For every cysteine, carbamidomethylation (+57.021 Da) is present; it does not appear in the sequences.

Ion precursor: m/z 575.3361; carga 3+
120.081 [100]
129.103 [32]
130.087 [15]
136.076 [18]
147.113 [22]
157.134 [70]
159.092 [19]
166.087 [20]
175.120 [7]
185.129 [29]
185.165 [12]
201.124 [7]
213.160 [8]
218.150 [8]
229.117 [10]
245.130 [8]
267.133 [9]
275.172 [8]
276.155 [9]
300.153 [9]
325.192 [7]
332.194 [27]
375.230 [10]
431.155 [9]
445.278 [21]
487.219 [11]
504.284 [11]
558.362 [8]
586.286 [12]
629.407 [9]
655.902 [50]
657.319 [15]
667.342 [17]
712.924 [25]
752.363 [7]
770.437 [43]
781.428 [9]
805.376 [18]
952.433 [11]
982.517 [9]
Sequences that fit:
  ALDNPARPFLAILGGAK (confidence 0.99)
Modified residues: none; Chemical formula: C79H130N22O21; Theoretical neutral mass: 1722.9781 Da; Matched intensity: 67%; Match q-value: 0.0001; Precursor neutral mass: 1722.986 Da; Order not fixed by the main ion series: A1-L2, P5-F9, L10-A11
Peaks accounted for:
immonium F: 120.081
a(2): 157.134
y(13)++: 655.902
y(15)++: 770.437
y(1)-H2O: 129.103
b(2): 185.129
y(4): 332.194
y(14)++: 712.924
y(1): 147.113
y(5): 445.278
y(1)-NH3: 130.087
int LD: 229.117
b(3): 300.153
b(9): 982.517
y(2): 218.150
y(3): 275.172
y(6): 558.362
int PF: 245.130
y(2)-NH3: 201.124
Looks chimeric with: GKDDAVALFDEWVEK (3+, m/z 574.62): y(2) 276.155, b(5) 487.219, b(6) 586.286, b(7) 657.319, y(6) 805.376

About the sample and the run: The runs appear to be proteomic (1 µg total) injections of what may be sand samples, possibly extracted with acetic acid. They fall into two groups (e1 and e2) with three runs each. Proteolysis was carried out with trypsin. Acquired with HCD fragmentation.